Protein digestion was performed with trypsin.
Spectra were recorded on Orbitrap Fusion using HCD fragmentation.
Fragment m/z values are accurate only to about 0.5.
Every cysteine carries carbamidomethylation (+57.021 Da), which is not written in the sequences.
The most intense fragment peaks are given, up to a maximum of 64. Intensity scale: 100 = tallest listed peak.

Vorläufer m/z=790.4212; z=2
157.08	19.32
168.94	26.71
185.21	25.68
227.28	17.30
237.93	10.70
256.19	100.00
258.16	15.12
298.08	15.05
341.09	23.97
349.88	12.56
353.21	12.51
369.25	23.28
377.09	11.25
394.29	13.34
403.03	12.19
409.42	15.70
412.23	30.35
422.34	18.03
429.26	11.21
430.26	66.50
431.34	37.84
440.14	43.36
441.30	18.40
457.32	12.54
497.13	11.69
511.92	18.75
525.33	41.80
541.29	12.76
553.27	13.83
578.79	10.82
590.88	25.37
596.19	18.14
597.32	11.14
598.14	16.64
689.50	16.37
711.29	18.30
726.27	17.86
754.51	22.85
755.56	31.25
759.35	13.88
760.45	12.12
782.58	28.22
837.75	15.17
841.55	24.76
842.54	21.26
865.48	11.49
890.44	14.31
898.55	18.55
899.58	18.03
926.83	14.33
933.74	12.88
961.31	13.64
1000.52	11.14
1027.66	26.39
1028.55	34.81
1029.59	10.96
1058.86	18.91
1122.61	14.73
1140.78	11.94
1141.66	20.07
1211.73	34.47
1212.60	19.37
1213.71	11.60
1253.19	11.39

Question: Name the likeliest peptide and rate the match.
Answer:
* SPALALEGSPVQPGEK (confidence 0.99)

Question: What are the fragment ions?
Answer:
| m/z | ion |
|---|---|
| 185.21 | b2 |
| 256.19 | b3 |
| 369.25 | b4 |
| 422.34 | b5-H2O |
| 430.26 | y4 |
| 440.14 | b5 |
| 525.33 | a6 |
| 553.27 | b6 |
| 754.51 | y7 |
| 841.55 | y8 |
| 898.55 | y9 |
| 1027.66 | y10 |
| 1140.78 | y11 |
| 1211.73 | y12 |
| 1212.60 | y12 13C |

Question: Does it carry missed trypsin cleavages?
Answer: Zero missed sites.

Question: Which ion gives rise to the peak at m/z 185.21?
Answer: The ion b2 gives the peak at m/z 185.21; it corresponds to the first 2 residues (SP), charge 1+.